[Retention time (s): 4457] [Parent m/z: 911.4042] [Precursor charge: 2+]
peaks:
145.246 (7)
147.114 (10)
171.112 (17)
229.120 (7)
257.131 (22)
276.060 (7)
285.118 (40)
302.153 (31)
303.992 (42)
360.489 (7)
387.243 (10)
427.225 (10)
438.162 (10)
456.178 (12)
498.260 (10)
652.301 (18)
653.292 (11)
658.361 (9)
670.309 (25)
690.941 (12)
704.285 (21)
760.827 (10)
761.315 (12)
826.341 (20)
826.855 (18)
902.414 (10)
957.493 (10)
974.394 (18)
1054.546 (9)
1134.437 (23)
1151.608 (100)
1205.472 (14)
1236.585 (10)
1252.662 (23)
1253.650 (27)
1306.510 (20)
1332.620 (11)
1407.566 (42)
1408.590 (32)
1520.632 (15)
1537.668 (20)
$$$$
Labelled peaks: y2 (285.118), y7 (974.394), y8 (1134.437), y9 (1205.472), y10 (1306.510), y11 (1407.566), y11++ (704.285), y12 (1520.632), y12++ (760.827), y13++ (826.341), b2 (171.112), b3 (302.153), b13 (1537.668)
First choice: VAMITTAC(+57.02)HEFFEHE, 0.99
Mods: carbamidomethylation on C8; Formula: C80H116N20O25S2; Calculated monoisotopic mass: 1820.7862 Da; Error: +4.2 ppm; Explained intensity: 37%; Backbone bonds with an ion: 8 of 14; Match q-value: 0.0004; Protein: Protein S100-B (S100B, P02638); Observed mass: 1820.794 Da

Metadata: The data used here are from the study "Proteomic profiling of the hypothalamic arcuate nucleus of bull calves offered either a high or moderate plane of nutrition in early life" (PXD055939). Organism: Bos taurus. Tissue homogenised with beads, protein extracted and digested with the PreOmics iST kit; peptides in 3% acetonitrile/0.1% formic acid analysed by label-free nanoLC-MS/MS on an M-Class UPLC coupled to a Q Exactive HF-X; MaxQuant/Andromeda search. The sample: material: hypothalamic arcuate nucleus. The protein sample was treated with trypsin for digestion. The experiment used HCD for fragmentation.